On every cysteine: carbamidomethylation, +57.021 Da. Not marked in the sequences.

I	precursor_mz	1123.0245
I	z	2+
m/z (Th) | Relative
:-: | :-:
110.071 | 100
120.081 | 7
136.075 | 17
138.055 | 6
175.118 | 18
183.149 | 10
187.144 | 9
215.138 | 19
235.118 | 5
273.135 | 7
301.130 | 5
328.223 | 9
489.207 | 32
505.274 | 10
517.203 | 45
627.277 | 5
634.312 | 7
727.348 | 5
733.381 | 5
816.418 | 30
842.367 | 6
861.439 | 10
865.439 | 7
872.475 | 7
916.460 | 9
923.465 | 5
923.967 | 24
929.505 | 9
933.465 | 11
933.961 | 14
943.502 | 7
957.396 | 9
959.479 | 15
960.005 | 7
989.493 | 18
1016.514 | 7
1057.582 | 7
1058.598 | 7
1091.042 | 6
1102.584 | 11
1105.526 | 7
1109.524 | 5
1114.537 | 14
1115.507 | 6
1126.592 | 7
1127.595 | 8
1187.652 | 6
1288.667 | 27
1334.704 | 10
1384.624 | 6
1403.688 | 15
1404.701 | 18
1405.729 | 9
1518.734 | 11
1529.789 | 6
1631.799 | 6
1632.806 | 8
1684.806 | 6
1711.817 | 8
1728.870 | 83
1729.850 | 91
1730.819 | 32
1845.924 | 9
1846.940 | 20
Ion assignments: 110.071 (Imm-H), 136.075 (Imm-Y), 175.118 (y(1)), 235.118 (HP internal), 273.135 (YH-CO internal), 301.130 (YH internal), 489.207 (a(4)), 505.274 (y(4)), 517.203 (b(4)), 627.277 (PLDDW internal), 634.312 (y(5)), 727.348 (b(6)), 733.381 (y(6)), 816.418 (y(13)++), 842.367 (b(7)), 861.439 (y(7)), 933.465 (y(15)++), 933.961 (y(15)++ isotope), 957.396 (b(8)), 989.493 (y(8)), 1102.584 (y(9)), 1288.667 (y(10)), 1384.624 (b(11)), 1403.688 (y(11)), 1404.701 (y(11) isotope), 1518.734 (y(12)), 1631.799 (y(13)), 1632.806 (y(13) isotope), 1711.817 (y(14)-NH3), 1728.870 (y(14))
Possible identities:
1. DTYHPLDDWIQQVETTQR [90%]
PTMs: none
Elemental formula: C98H145N27O34
Calculated monoisotopic mass: 2244.0447 Da
Error: -4.6 ppm
Explained intensity: 57%
Cleavages seen: 13 of 17
Protein: Dystonin (DST, Q03001)
Organism: Homo sapiens
Neutral mass: 2244.034 Da
Residues the ladder does not order: D1-Y3, T15-Q17

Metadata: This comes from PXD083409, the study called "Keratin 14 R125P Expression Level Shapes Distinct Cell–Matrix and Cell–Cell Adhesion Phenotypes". The biological material was derived from Homo sapiens. Experimental condition: material: integrin adhesion complexes from keratinocytes; time: 72 h culture; extract: DTBP-crosslinked integrin adhesion complex isolation, in-gel trypsin digestion. Digested with trypsin. Source instrument: Q Exactive HF.